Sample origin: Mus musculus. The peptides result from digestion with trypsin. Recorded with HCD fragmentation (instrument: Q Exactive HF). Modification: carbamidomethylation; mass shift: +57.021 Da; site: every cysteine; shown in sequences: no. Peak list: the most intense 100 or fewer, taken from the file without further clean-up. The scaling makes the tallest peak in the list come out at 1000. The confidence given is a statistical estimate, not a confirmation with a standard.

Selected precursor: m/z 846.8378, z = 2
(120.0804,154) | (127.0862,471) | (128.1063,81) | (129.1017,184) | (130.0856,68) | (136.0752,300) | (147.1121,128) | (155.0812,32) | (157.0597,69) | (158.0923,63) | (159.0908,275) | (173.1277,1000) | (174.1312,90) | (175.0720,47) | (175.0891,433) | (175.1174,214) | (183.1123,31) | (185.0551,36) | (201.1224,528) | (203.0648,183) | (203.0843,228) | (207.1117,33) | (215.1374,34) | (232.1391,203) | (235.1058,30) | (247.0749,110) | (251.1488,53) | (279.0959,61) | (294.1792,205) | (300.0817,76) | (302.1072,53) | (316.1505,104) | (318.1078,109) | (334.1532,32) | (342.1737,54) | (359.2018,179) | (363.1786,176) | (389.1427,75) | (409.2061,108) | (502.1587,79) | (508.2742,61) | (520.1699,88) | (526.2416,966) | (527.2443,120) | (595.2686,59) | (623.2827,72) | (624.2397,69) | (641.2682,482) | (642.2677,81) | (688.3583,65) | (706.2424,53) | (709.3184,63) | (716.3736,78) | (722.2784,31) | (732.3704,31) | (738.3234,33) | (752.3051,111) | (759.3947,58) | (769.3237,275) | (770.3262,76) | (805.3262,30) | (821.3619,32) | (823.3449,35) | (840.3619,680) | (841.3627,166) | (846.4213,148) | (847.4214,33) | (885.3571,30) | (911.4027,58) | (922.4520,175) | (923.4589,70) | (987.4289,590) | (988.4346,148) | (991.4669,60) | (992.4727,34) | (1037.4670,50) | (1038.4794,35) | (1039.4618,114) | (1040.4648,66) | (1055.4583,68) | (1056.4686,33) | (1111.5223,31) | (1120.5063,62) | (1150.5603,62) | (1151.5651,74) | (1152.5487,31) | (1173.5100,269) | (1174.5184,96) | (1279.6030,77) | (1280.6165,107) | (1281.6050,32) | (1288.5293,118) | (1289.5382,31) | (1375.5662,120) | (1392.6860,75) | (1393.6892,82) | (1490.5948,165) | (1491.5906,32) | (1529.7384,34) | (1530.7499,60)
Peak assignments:
- 175.12: y_1 +R
- 232.14: y_2 +G
- 363.18: y_3 +M
- 526.24: y_4 +Y
- 641.27: y_5 +N[Deamidated]
- 769.32: y_6 +Q
- 840.36: y_7 +A
- 987.43: y_8 +F
- 1173.51: y_9 +W
- 1288.53: y_10 +D
- 1375.57: y_11 +S
- 1490.59: y_12 +D
- 203.08: b_2 +AM
- 318.11: b_3 +D
- 520.17: b_5 +SD
- 706.24: b_6 +W
- 158.09: y_1-NH3
- 624.24: y_5-NH3
- 752.31: y_6-NH3
- 823.34: y_7-NH3
- 502.16: b_5-H2O
- 175.09: a_2
- 175.07: internal DS-CO
- 185.06: internal DS-H2O
- 203.06: internal DS
- 247.07: internal MD
- 279.10: internal N[Deamidated]Y
- 334.15: internal WF
- 389.14: internal SDW
- 120.08: imm. F
- 136.08: imm. Y
- 159.09: imm. W
- 527.24: y_4 isotope
- 642.27: y_5 isotope
- 770.33: y_6 isotope
- 841.36: y_7 isotope
- 988.43: y_8 isotope
- 1174.52: y_9 isotope
- 1289.54: y_10 isotope
- 1491.59: y_12 isotope
Best match: AMDSDWFAQN[Deamidated]YMGR
Confidence: 99%
PTMs: deamidation on N10
Calculated mass: 1691.6708 Da
Precursor mass error: -5.8 ppm
Share of listed intensity explained: 56%
Backbone bonds with an ion: 12 of 13
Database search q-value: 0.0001
Organism: Mus musculus
Residues the ladder does not order: A1-M2